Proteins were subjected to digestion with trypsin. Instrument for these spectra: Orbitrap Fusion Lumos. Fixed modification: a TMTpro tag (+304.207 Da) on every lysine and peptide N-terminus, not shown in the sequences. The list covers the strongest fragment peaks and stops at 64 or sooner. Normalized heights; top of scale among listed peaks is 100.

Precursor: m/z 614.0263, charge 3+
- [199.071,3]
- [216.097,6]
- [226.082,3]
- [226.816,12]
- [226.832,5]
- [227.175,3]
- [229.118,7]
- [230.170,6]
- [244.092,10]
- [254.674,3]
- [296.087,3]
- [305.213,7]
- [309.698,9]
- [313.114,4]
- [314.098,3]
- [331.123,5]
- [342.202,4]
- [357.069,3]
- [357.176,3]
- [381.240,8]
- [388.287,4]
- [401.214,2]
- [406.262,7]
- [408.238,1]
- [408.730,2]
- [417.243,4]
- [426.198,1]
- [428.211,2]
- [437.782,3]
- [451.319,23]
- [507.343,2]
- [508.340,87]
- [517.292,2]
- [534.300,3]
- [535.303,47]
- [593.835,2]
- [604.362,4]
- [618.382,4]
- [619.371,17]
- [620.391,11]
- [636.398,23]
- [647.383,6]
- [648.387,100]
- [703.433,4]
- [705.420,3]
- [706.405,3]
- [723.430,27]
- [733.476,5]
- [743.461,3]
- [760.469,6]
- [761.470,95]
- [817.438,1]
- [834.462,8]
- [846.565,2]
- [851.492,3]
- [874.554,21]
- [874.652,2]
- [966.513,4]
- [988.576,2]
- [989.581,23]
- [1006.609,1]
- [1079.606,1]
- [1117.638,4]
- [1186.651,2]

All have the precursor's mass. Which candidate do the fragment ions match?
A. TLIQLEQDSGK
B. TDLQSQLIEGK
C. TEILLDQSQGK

Select C (TEILLDQSQGK). Matched b and y ions by option: 4 for A, 4 for B and 15 for C.

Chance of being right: 99%
Matched peaks: QS internal (216.097), IL internal (227.175), LD internal (229.118), DQ internal (244.092), y(2)^2 (254.674), whole tag (305.213), DQS-H2O internal (313.114), DQS internal (331.123), LLD internal (342.202), LDQ internal (357.176), b(1) (406.262), y(5)-H2O^2 (417.243), y(1) (451.319), y(2) (508.340), b(2)-H2O (517.292), b(2) (535.303), y(3)-NH3 (619.371), a(3) (620.391), y(3) (636.398), b(3) (648.387), y(4)-H2O (705.420), y(4)-NH3 (706.405), y(4) (723.430), a(4) (733.476), b(4)-H2O (743.461), b(4) (761.470), y(5)-NH3 (834.462), a(5) (846.565), y(5) (851.492), b(5) (874.554), y(6) (966.513), b(6) (989.581), y(7) (1079.606), b(7) (1117.638), b(8)-H2O (1186.651)